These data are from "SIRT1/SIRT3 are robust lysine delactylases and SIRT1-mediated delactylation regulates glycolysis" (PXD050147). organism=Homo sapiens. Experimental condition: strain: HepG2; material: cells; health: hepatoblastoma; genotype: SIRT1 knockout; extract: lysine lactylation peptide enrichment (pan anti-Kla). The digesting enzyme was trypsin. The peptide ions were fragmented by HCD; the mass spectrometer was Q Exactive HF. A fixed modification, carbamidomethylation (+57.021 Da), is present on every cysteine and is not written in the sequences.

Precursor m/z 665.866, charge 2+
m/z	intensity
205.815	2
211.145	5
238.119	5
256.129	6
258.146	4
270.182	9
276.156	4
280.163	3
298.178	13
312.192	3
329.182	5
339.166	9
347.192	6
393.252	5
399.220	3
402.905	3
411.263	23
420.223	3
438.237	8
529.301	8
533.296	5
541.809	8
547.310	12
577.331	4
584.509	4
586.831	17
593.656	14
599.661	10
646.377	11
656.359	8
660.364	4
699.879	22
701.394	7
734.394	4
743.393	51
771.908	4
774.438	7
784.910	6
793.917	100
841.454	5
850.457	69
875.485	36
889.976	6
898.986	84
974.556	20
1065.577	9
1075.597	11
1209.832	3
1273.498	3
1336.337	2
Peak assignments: y2 at 276.156, y3 at 347.192, y4 at 547.310, y5 at 646.377, y6 at 774.438, y7 at 875.485, y8 at 974.556, y9 at 1075.597, y10 2+ at 586.831, b3 at 256.129, y2-H2O at 258.146, y3-H2O at 329.182, y4-H2O at 529.301, b3-H2O at 238.119, b4-H2O at 339.166, int. PTV-H2O at 280.163, int. PTV at 298.178
Peptide call: TGPTVTQVK[Lactyl]AEK (moderate, 75%)
Precursor neutral mass: 1329.717 Da